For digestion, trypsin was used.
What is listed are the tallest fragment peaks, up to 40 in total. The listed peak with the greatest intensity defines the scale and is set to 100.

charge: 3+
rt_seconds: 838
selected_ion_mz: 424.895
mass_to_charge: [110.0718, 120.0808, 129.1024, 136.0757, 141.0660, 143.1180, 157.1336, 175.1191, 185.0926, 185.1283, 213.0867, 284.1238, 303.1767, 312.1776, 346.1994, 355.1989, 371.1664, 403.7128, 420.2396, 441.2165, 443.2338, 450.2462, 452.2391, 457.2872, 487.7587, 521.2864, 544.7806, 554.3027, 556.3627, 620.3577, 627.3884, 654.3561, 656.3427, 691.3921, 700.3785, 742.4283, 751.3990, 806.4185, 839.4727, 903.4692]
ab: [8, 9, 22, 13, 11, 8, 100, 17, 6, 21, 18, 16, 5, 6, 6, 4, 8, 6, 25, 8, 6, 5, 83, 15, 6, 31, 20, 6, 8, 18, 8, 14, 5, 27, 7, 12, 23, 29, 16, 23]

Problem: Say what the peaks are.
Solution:
* 157.1336 = a2
* 452.2391 = y8^2
* 521.2864 = y4
* 806.4185 = y7
* 691.3921 = y6
* 420.2396 = y8-CH4SO^2
* 903.4692 = y8
* 185.1283 = b2
* 544.7806 = y11^2
* 213.0867 = internal PD
* 620.3577 = y5
* 175.1191 = y1
* 839.4727 = y8-CH4SO
* 284.1238 = internal APD
* 457.2872 = y4-CH4SO
* 346.1994 = y6^2
* 487.7587 = y9^2
* 443.2338 = y8-H2O^2
* 403.7128 = y7^2
* 185.0926 = internal PD-CO
* 450.2462 = y3

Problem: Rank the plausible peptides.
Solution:
1) ALGGAPDAVAM(+15.99)KR (almost certain)

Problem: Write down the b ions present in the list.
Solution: b2.

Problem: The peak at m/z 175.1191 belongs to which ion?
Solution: The annotation at m/z 175.1191 is y1, which stands for the last residue (R), charge 1+.

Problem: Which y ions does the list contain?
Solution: y1, y3, y4, y5, y6, y7, y8, y9 and y11.

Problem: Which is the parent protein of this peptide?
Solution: Uncharacterized protein (SMACR_07181, A0A8S8ZLZ4), residues 22 to 34.